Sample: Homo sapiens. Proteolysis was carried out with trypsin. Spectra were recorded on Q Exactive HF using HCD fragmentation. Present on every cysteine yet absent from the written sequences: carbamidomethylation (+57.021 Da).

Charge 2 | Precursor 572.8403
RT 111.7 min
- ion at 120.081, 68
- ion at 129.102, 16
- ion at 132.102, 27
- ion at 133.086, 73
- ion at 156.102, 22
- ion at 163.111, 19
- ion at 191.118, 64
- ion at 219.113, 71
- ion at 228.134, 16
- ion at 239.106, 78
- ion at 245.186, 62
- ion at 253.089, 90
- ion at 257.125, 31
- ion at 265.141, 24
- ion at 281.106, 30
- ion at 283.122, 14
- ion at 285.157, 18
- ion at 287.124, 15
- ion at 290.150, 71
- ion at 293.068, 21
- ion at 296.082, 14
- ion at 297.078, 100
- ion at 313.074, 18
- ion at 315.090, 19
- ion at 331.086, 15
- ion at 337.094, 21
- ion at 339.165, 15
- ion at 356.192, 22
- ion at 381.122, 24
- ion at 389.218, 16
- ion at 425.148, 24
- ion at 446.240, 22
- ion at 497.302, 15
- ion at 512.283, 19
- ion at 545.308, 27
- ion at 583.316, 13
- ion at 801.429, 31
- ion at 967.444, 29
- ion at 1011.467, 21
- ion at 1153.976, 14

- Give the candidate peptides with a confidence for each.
  AFAVGVQQVLL
Match probability: 0.99

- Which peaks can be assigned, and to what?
  120.08 → immonium F
132.10 → y1
191.12 → a2
219.11 → b2
228.13 → int(AVG)
245.19 → y2
285.16 → int(GVQ)
290.15 → b3
356.19 → int(VQQ)
389.22 → b4
446.24 → b5
545.31 → b6
801.43 → b8

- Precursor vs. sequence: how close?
  The theoretical value, m/z 572.8399, yields a relative error of +0.7 ppm.